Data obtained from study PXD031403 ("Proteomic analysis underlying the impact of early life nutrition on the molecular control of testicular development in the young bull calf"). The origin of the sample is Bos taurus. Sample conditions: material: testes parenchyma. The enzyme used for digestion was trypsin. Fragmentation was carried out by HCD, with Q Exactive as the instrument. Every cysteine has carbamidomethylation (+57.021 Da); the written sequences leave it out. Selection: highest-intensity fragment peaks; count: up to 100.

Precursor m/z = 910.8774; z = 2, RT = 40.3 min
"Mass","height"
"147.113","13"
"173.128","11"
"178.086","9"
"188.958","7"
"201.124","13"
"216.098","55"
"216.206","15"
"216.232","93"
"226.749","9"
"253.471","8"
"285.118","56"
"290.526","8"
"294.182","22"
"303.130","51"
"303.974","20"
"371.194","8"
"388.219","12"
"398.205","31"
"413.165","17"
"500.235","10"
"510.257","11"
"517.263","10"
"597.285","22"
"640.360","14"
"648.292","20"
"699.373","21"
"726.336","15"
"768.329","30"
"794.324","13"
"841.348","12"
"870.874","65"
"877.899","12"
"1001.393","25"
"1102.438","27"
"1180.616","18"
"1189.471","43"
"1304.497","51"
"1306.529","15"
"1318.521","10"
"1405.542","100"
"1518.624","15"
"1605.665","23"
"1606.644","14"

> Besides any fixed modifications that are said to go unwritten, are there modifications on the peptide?
Modifications to report: none.

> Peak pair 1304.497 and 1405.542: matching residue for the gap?
The gap comes to 101.045. The residue that fits is threonine (T), residue mass 101.048.

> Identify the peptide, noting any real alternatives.
TNSLTDSTCDESSEFK
Probability: 99%
Runners-up: none

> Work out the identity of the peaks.
147.113 -> y1, 294.182 -> y2, 510.257 -> y4, 597.285 -> y5, 726.336 -> y6, 1001.393 -> y8, 1102.438 -> y9, 1189.471 -> y10, 1304.497 -> y11, 1405.542 -> y12, 1518.624 -> y13, 1605.665 -> y14, 216.098 -> b2, 303.130 -> b3, 517.263 -> b5, 794.324 -> y14-H2O^2, 285.118 -> b3-H2O, 398.205 -> b4-H2O, 500.235 -> b5-NH3, 173.128 -> internal-SL-CO, 201.124 -> internal-SL

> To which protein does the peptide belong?
E3 ubiquitin-protein ligase MYCBP2 (MYCBP2, A0AAA9SEE8), residues 3037 to 3052.

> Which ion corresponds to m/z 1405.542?
m/z: 1405.542 | Ion: y12 | Description: the last 12 residues (TDSTCDESSEFK), charge 1+

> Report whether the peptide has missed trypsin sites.
Missed sites: 0.

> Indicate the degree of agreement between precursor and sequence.
By calculation the m/z is 910.8782, which means an error of -0.9 ppm.